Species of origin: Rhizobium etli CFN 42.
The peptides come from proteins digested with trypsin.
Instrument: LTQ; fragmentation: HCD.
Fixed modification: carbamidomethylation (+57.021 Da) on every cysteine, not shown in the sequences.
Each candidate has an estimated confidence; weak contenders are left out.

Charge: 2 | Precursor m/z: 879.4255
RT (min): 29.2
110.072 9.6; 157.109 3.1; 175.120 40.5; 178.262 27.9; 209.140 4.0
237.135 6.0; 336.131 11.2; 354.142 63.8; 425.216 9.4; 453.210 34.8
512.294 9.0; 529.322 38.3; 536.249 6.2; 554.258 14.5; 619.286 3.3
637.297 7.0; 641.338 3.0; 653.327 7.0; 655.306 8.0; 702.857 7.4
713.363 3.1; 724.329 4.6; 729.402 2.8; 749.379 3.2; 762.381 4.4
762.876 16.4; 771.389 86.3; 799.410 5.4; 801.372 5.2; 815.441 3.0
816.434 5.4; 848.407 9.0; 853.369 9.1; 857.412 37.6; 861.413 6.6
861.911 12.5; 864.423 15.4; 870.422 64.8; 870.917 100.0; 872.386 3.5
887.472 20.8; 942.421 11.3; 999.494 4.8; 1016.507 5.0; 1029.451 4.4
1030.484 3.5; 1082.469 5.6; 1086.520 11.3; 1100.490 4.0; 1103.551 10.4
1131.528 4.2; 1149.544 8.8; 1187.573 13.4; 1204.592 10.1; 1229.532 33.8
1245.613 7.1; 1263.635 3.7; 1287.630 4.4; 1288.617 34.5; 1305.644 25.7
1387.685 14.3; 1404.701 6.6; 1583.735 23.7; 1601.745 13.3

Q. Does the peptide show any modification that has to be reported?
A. No modification to report.

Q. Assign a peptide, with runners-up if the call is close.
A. SEHVTTSEASAEPTRR - firm

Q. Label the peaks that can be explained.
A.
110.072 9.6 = immonium H; 157.109 3.1 = y1-H2O; 175.120 40.5 = y1; 178.262 27.9 = unknown; 209.140 4.0 = int. HV-CO
237.135 6.0 = int. HV; 336.131 11.2 = b3-H2O; 354.142 63.8 = b3; 425.216 9.4 = a4; 453.210 34.8 = b4
512.294 9.0 = y4-NH3; 529.322 38.3 = y4; 536.249 6.2 = b5-H2O; 554.258 14.5 = b5; 619.286 3.3 = unknown
637.297 7.0 = b6-H2O; 641.338 3.0 = y5-NH3; 653.327 7.0 = y12²⁺; 655.306 8.0 = b6; 702.857 7.4 = y13²⁺
713.363 3.1 = unknown; 724.329 4.6 = b7-H2O; 729.402 2.8 = y6; 749.379 3.2 = unknown; 762.381 4.4 = y14-H2O²⁺
762.876 16.4 = y14-NH3²⁺; 771.389 86.3 = y14²⁺; 799.410 5.4 = y7-NH3; 801.372 5.2 = unknown; 815.441 3.0 = unknown
816.434 5.4 = y7; 848.407 9.0 = unknown; 853.369 9.1 = b8-H2O; 857.412 37.6 = unknown; 861.413 6.6 = unknown
861.911 12.5 = unknown; 864.423 15.4 = unknown; 870.422 64.8 = precursor-H2O²⁺; 870.917 100.0 = precursor-NH3²⁺; 872.386 3.5 = unknown
887.472 20.8 = y8; 942.421 11.3 = b9; 999.494 4.8 = y9-NH3; 1016.507 5.0 = y9; 1029.451 4.4 = b10
1030.484 3.5 = unknown; 1082.469 5.6 = b11-H2O; 1086.520 11.3 = y10-NH3; 1100.490 4.0 = b11; 1103.551 10.4 = y10
1131.528 4.2 = unknown; 1149.544 8.8 = unknown; 1187.573 13.4 = y11-NH3; 1204.592 10.1 = y11; 1229.532 33.8 = b12
1245.613 7.1 = unknown; 1263.635 3.7 = unknown; 1287.630 4.4 = y12-H2O; 1288.617 34.5 = y12-NH3; 1305.644 25.7 = y12
1387.685 14.3 = y13-NH3; 1404.701 6.6 = y13; 1583.735 23.7 = b15; 1601.745 13.3 = unknown

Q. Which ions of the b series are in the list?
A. b3, b4, b5, b6, b9, b10, b11, b12 and b15.

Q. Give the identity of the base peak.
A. The signal at m/z 870.917 corresponds to precursor-NH3²⁺, namely the whole peptide after loss of ammonia.

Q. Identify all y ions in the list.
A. y1, y4, y6, y7, y8, y9, y10, y11, y12, y13 and y14.